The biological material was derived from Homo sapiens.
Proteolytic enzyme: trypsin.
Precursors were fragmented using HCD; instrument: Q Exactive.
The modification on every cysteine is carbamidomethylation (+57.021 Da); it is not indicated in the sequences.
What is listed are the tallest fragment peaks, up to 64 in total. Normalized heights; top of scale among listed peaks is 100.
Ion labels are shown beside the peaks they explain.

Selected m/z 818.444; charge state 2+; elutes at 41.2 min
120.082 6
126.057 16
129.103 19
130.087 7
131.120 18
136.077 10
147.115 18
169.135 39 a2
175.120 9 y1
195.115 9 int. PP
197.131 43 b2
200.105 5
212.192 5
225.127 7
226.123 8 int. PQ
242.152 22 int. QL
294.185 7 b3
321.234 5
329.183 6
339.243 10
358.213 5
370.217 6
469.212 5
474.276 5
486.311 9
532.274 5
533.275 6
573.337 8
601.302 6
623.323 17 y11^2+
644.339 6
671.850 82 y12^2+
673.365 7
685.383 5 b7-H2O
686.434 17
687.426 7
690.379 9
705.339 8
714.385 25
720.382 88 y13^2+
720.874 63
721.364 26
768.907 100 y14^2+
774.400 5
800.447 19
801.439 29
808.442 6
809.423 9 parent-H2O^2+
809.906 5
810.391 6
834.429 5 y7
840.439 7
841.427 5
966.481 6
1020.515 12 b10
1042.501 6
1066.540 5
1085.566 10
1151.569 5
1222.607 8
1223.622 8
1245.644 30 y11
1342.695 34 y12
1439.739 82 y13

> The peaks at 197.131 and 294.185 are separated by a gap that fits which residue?
The residue matching the gap of 97.054 is proline (P), residue mass 97.053.

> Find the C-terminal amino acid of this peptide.
Arginine, written R.

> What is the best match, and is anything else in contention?
VPPPPQSVSMAEQLR
Estimated probability: 99%
Runners-up: nothing close

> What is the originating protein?
SHC-transforming protein 1 (SHC1, P29353), residues 470 to 484.